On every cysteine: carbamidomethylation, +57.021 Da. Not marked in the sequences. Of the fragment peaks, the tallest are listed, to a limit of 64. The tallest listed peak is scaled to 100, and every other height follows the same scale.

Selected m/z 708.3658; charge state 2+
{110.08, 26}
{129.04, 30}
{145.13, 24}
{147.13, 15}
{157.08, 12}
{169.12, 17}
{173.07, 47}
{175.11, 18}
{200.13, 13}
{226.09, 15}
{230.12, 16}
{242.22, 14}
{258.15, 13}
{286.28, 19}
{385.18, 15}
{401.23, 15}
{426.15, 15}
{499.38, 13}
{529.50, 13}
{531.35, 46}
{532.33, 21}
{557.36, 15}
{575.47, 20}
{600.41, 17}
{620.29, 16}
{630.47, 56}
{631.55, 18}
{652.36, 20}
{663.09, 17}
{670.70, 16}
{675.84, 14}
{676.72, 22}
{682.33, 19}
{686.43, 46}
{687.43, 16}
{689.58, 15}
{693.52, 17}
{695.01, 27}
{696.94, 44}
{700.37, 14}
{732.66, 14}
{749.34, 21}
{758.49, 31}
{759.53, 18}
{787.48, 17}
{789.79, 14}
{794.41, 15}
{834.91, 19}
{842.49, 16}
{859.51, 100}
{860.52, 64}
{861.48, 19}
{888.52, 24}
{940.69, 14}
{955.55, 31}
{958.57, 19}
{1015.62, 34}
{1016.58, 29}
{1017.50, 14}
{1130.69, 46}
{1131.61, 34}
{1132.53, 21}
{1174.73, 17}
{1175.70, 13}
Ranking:
1. TALDGVTQVGNANR, 99%
PTMs: none; Molecular formula: C57H98N20O22; Calculated mass: 1414.7165 Da; Mass error: +0.4 ppm; Intensity explained: 43%; Bond coverage: 9 of 13; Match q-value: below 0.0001; Source protein: Mitochondrial carrier superfamily protein (TGME49_242460, A0A125YHX8); Location: 183-196; Precursor neutral mass: 1414.717 Da
Labelled peaks: 145.13 (a2) | 173.07 (b2) | 175.11 (y1) | 286.28 (b3) | 401.23 (b4) | 531.35 (y5) | 532.33 (y5 13C) | 557.36 (b6) | 630.47 (y6) | 631.55 (y6 13C) | 758.49 (y7) | 759.53 (y7 13C) | 842.49 (y8-NH3) | 859.51 (y8) | 860.52 (y8 13C) | 958.57 (y9) | 1015.62 (y10) | 1130.69 (y11) | 1131.61 (y11 13C)

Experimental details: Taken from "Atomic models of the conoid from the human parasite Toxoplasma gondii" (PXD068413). Species of origin: Toxoplasma gondii. The peptides come from proteins digested with trypsin. Acquisition was done on Orbitrap Eclipse. Low-resolution MS/MS; allow 0.5 m/z on fragment masses.